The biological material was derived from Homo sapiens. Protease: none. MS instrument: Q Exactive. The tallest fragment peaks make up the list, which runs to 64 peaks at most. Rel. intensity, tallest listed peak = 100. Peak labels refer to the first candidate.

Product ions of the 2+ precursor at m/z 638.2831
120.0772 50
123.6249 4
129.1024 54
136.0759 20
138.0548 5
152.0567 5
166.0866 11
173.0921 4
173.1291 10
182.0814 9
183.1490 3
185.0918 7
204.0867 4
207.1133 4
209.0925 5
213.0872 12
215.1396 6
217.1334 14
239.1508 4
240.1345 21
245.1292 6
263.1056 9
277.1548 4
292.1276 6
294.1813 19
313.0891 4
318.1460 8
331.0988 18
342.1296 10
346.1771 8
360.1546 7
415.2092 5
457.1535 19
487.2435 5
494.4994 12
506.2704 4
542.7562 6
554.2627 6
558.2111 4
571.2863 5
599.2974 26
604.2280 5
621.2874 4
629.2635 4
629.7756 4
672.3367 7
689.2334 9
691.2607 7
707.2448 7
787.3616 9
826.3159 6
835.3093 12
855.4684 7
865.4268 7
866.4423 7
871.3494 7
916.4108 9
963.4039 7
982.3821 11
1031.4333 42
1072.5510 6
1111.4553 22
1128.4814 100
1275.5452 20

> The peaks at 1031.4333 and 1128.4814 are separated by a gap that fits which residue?
gap=97.0481; residue=proline (P); residue mass=97.0528

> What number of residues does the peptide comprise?
Length: 10 residues.

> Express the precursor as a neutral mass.
A neutral mass of 1274.552 Da follows from (m/z − 1.00728) × 2.

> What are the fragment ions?
136.08 -> Y immonium, 166.09 -> y1, 217.13 -> a2, 245.13 -> b2, 277.15 -> y2-17, 294.18 -> y2, 342.13 -> int PDE, 360.15 -> b3, 604.23 -> b5, 629.78 -> precursor-17^2+, 672.34 -> y5, 691.26 -> b6, 787.36 -> y6, 916.41 -> y7, 982.38 -> b8, 1031.43 -> y8, 1111.46 -> y9-17, 1128.48 -> y9

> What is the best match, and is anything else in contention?
1) FPDEDSYQKF (firm)

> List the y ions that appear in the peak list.
y1, y2, y5, y6, y7, y8 and y9.

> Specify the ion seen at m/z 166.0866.
The peak at m/z 166.0866 is assigned to y1, which represents the last residue (F), charge 1+.

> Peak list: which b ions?
b2, b3, b5, b6 and b8.